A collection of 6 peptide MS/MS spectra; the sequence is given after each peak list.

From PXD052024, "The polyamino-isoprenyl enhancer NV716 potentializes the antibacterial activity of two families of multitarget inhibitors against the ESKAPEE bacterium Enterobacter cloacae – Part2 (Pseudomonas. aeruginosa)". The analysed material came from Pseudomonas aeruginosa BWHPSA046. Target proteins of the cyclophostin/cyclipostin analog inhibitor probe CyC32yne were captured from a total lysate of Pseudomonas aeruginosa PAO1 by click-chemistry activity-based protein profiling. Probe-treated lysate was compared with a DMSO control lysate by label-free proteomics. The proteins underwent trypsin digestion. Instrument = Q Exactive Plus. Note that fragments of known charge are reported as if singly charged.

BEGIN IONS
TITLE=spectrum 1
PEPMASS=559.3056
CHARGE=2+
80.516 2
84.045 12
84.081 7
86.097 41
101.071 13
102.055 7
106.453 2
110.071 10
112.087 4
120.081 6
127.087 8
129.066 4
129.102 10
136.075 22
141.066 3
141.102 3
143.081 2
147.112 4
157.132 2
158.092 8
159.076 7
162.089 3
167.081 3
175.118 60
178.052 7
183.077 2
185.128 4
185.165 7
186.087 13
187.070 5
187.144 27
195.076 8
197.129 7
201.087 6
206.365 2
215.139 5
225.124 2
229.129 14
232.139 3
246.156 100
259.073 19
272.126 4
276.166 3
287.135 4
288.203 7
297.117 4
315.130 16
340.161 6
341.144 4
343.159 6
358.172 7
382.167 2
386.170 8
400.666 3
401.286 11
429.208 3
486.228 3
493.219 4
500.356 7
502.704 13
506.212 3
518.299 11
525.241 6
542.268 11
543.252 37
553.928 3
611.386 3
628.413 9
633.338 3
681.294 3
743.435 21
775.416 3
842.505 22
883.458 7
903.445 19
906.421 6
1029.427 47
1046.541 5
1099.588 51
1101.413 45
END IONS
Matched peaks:
| m/z | ion |
|---|---|
| 175.118 | y1 |
| 288.203 | y2 |
| 401.286 | y3 |
| 500.356 | y4 |
| 628.413 | y5 |
| 743.435 | y6 |
| 842.505 | y7 |
| 158.092 | y1-NH3 |
| 611.386 | y5-NH3 |
| 259.073 | b2-NH3 |
| 101.071 | a1 |
| 343.159 | int. VDQ |
| 84.045 | Q-NH3 immonium |
| 86.097 | L/I immonium |
| 112.087 | R-NH3 immonium |
Hits:
1. QM(ox)VDQVLIR 99%
Modified residues: oxidation on M2; Precursor error: +0.5 ppm; Bond coverage: 7 of 8; Precursor neutral mass: 1116.597 Da

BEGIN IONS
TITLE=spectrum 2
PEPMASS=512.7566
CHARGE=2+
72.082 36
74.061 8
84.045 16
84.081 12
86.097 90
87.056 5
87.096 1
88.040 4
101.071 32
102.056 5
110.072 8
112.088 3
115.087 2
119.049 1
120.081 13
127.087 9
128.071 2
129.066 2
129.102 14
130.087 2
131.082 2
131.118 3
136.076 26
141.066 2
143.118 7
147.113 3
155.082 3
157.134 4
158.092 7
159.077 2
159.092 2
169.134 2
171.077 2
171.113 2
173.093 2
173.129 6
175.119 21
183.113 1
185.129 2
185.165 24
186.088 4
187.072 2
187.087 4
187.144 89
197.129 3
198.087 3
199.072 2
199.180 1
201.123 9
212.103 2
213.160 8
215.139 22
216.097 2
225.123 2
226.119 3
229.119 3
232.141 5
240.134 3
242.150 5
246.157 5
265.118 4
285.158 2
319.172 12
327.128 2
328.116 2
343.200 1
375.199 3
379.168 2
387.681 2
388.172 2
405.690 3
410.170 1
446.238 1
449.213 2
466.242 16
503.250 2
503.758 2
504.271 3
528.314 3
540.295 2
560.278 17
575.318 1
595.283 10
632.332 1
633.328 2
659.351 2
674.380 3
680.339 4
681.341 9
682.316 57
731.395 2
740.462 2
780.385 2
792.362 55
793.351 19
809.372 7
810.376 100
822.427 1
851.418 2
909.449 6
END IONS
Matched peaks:
| m/z | ion |
|---|---|
| 175.119 | y1 |
| 232.141 | y2 |
| 319.172 | y3 |
| 466.242 | y4 |
| 595.283 | y5 |
| 682.316 | y6 |
| 810.376 | y7 |
| 405.690 | y7^2 |
| 215.139 | b2 |
| 343.200 | b3 |
| 158.092 | y1-NH3 |
| 449.213 | y4-NH3 |
| 792.362 | y7-H2O |
| 793.351 | y7-NH3 |
| 197.129 | b2-H2O |
| 74.061 | a1 |
| 187.144 | a2 |
| 503.758 | p-H2O^2 |
| 198.087 | int. QS-H2O |
| 216.097 | int. QS |
| 242.150 | int. LQ |
| 84.045 | E-H2O immonium |
| 86.097 | L/I immonium |
| 101.071 | Q immonium |
| 102.056 | E immonium |
| 112.088 | R-NH3 immonium |
| 120.081 | F immonium |
Hits:
1. TLQSEFSGR 99%
Modified residues: none; Precursor error: +0.1 ppm; Bond coverage: 7 of 8; Precursor neutral mass: 1023.499 Da

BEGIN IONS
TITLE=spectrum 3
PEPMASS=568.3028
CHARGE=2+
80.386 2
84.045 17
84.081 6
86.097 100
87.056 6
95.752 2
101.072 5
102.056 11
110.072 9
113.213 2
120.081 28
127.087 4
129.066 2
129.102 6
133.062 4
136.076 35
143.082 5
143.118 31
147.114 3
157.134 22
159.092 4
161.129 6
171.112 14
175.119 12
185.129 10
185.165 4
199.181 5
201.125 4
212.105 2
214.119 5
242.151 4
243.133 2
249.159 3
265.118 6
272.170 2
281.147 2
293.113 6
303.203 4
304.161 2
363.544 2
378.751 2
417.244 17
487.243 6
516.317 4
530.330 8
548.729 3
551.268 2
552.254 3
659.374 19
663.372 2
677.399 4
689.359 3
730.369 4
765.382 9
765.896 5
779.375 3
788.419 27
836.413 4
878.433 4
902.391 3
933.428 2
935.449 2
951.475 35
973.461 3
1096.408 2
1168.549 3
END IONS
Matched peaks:
| m/z | ion |
|---|---|
| 175.119 | y1 |
| 304.161 | y2 |
| 417.244 | y3 |
| 530.330 | y4 |
| 659.374 | y5 |
| 788.419 | y6 |
| 951.475 | y7 |
| 185.129 | b2 |
| 157.134 | a2 |
| 243.133 | int. EL |
| 265.118 | int. YE-CO |
| 293.113 | int. YE |
| 84.045 | E-H2O immonium |
| 86.097 | L/I immonium |
| 102.056 | E immonium |
| 136.076 | Y immonium |
Hits:
1. ALYEELLER 99%
Modified residues: none; Precursor error: -0.9 ppm; Bond coverage: 7 of 8; Precursor neutral mass: 1134.591 Da

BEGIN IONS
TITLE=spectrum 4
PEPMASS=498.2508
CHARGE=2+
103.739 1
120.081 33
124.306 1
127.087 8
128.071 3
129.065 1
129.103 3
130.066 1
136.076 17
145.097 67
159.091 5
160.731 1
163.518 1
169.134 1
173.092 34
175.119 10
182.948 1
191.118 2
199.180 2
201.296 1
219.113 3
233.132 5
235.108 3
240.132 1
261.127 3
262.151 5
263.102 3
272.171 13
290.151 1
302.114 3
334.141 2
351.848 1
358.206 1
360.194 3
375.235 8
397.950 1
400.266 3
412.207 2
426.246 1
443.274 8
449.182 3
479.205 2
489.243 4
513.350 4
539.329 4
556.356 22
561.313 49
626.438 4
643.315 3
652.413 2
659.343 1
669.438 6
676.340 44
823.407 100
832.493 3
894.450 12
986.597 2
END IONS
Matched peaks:
| m/z | ion |
|---|---|
| 175.119 | y1 |
| 262.151 | y2 |
| 375.235 | y3 |
| 561.313 | y4 |
| 676.340 | y5 |
| 823.407 | y6 |
| 412.207 | y6^2 |
| 894.450 | y7 |
| 173.092 | b2 |
| 358.206 | y3-NH3 |
| 145.097 | a2 |
| 489.243 | p-H2O^2 |
| 191.118 | int. AF-CO |
| 219.113 | int. AF |
| 235.108 | int. FD-CO |
| 263.102 | int. FD |
| 302.114 | int. DW |
| 334.141 | int. AFD |
| 449.182 | int. FDW |
| 120.081 | F immonium |
| 159.091 | W immonium |
Hits:
1. TAFDWLSR 99%
Modified residues: none; Precursor error: -0.2 ppm; Bond coverage: 7 of 7; Precursor neutral mass: 994.487 Da

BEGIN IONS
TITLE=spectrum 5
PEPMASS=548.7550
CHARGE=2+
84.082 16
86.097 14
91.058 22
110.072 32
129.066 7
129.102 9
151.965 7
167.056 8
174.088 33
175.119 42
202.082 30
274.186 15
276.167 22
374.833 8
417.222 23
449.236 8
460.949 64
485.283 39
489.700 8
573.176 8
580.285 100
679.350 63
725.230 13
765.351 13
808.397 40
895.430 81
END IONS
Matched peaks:
| m/z | ion |
|---|---|
| 175.119 | y1 |
| 417.222 | y4 |
| 580.285 | y5 |
| 679.350 | y6 |
| 808.397 | y7 |
| 895.430 | y8 |
| 202.082 | b2 |
| 174.088 | a2 |
Hits:
1. NSSEVYGNAR 99%
Modified residues: none; Precursor error: +0.9 ppm; Bond coverage: 6 of 9; Precursor neutral mass: 1095.495 Da

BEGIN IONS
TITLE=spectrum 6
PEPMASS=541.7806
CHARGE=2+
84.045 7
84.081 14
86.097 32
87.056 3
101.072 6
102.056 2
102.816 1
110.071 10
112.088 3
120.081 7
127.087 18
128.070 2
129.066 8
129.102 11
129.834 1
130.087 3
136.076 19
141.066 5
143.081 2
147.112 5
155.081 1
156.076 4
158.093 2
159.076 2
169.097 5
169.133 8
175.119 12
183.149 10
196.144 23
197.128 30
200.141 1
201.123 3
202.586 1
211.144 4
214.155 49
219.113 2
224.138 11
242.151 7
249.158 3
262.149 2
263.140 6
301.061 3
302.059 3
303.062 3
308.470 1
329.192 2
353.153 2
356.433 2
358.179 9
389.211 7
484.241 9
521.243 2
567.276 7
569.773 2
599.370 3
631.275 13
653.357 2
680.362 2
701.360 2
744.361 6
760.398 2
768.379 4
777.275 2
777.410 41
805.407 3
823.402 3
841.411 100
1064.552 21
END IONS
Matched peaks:
| m/z | ion |
|---|---|
| 147.112 | y1 |
| 484.241 | y4 |
| 631.275 | y5 |
| 744.361 | y6 |
| 841.411 | y7 |
| 242.151 | b2 |
| 129.102 | y1-H2O |
| 130.087 | y1-NH3 |
| 567.276 | y5-CH4SO |
| 680.362 | y6-CH4SO |
| 777.410 | y7-CH4SO |
| 823.402 | y7-H2O |
| 224.138 | b2-H2O |
| 101.072 | a1 |
| 214.155 | a2 |
| 183.149 | int. LP-CO |
| 211.144 | int. LP |
| 358.179 | int. PIM(ox) |
| 521.243 | int. PIM(ox)Y |
| 84.045 | Q-NH3 immonium |
| 84.081 | K-NH3 immonium |
| 86.097 | L/I immonium |
| 136.076 | Y immonium |
Hits:
1. QLPIM(ox)YSSK 99%
Modified residues: oxidation on M5; Precursor error: -1.0 ppm; Bond coverage: 5 of 8; Precursor neutral mass: 1081.547 Da